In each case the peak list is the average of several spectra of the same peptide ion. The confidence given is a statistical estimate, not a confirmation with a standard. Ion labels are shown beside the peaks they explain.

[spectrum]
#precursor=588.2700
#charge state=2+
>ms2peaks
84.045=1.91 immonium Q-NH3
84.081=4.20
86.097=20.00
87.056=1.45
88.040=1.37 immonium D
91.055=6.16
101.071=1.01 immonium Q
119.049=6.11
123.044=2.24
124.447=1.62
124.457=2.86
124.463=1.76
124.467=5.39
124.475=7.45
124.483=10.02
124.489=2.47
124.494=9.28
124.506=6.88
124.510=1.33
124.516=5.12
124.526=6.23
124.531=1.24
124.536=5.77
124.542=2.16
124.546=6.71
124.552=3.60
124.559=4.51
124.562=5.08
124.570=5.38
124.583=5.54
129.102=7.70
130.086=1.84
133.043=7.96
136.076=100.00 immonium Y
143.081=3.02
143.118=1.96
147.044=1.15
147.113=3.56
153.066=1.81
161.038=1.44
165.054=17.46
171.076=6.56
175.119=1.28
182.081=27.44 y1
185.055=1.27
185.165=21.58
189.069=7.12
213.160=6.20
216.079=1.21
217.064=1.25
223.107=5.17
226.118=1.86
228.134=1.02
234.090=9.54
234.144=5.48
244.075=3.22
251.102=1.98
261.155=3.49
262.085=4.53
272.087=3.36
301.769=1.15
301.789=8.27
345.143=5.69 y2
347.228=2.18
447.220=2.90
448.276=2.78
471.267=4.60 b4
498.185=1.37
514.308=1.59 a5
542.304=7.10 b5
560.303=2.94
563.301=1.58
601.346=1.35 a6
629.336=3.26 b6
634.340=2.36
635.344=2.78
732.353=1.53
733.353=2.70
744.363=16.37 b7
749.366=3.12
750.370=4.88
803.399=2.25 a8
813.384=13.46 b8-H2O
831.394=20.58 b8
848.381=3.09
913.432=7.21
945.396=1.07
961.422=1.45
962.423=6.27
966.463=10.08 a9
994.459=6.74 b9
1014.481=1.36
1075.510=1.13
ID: RVSQASDSYY (99%)
Mods: none
Calculated monoisotopic mass: 1174.5255 Da
Explained intensity: 40%
Bonds covered: 6 of 9
Protein match: Protein ElaB (elaB, P0AEH5)
Species: Escherichia coli

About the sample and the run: The biological source of the sample is Escherichia coli. The method of fragmentation was HCD.